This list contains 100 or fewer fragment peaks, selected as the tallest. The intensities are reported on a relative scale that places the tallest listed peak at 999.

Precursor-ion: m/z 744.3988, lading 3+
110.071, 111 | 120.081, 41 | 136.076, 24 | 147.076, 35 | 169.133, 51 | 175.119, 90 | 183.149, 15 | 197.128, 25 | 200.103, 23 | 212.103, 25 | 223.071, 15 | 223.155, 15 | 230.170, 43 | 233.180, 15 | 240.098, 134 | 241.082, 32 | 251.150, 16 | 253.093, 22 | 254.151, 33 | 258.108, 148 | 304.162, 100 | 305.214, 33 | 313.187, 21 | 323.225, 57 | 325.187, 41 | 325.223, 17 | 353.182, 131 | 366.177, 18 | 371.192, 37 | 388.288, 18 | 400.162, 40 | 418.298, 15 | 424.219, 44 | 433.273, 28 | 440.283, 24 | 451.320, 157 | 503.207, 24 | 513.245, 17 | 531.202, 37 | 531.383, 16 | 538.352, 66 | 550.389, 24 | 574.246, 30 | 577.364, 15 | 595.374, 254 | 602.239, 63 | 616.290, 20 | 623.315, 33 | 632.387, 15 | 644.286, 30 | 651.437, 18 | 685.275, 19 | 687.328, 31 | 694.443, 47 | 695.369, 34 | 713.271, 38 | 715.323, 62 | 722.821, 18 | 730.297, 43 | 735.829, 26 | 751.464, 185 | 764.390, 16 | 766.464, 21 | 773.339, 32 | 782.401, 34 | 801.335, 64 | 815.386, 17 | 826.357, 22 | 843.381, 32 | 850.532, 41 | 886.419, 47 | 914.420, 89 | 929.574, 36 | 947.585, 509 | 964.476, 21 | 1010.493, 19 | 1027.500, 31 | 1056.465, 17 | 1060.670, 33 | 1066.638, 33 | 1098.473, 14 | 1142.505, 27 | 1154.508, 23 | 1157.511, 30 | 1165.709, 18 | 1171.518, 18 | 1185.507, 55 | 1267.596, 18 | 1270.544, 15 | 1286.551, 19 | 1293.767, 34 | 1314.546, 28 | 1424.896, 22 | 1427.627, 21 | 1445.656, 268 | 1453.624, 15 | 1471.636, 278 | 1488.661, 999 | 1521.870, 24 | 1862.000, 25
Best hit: EQLAQAMFDHIPVGVGSK[TMTpro]
Est. probability: 99%
Modified residues: a TMTpro tag on K18; Formula: C93[13C]7H160N24[15N]2O29S; Calculated monoisotopic mass: 2230.1741 Da; Share of listed intensity explained: 38%; Taxon: Rattus norvegicus; Residues the ladder does not order: E1-Q2, A4-H10
Peak annotations: 110.071 = immonium H, 120.081 = immonium F, 240.098 = b_2-H2O+, 241.082 = b_2-NH3+, 254.151 = int PVG, 258.108 = b_2+, 305.214 = cleaved tag, 313.187 = int QLA, 353.182 = b_3-H2O+, 366.177 = int DHI, 371.192 = b_3+, 400.162 = int FDH, 424.219 = b_4-H2O+, 451.320 = y_1+, 513.245 = int FDHI, 531.202 = int MFDH, 538.352 = y_2+, 577.364 = y_3-H2O+, 595.374 = y_3+, 623.315 = b_6-H2O+, 694.443 = y_4+, 751.464 = y_5+, 850.532 = y_6+, 929.574 = y_7-H2O+, 947.585 = y_7+, 1060.670 = y_8+, 1171.518 = b_10+

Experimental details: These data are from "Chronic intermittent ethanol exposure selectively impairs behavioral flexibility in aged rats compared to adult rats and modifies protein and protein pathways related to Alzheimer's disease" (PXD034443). Origin (species): Rattus norvegicus. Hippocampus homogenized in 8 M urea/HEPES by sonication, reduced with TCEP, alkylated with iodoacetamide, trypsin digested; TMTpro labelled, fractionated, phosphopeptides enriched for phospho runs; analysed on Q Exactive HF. The proteins were cleaved with trypsin. For these measurements the instrument was Q Exactive HF.